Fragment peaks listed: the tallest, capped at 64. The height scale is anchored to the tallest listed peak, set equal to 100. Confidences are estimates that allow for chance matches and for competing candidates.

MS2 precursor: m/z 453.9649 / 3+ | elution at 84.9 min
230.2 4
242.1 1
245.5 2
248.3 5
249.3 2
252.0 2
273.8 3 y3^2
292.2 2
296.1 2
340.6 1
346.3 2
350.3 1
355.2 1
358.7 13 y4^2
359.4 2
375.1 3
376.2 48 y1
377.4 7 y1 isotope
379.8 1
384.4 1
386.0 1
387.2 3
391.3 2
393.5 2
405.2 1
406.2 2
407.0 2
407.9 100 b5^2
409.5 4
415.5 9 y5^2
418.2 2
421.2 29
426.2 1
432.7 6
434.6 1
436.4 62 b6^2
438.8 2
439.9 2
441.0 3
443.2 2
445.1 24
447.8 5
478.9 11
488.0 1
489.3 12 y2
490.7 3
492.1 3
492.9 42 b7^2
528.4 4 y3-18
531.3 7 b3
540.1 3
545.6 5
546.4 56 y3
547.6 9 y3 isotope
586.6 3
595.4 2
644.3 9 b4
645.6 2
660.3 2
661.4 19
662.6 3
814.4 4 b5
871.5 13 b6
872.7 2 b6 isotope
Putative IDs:
1. (tmt)-MVALK(ac)GIK(tmt)	confident, 99%
PTMs: a TMT 6/10/11-plex tag on the N-terminus, acetylation on K5 and a TMT 6/10/11-plex tag on K8; Molecular formula: C57[13C]8H116N12[15N]2O14S; Monoisotopic mass: 1358.8725 Da; Backbone bonds with an ion: 5 of 7; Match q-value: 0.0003; From protein: Histone-lysine N-methyltransferase 2D (KMT2D, O14686); Protein's organism: Homo sapiens

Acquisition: In terms of species, the sample is from Homo sapiens. The sample: material: cells; health: high grade serous ovarian cancer; extract: acetyl-lysine peptide enrichment (acetylome); multiplexed conditions: cell line pairs (platinum-sensitive and resistant), carboplatin 8 h, 24 h or vehicle, plus bridge channel. The sample was digested using trypsin. Instrument: Orbitrap Fusion (fragmentation by CID). Fragment m/z values are accurate only to about 0.5.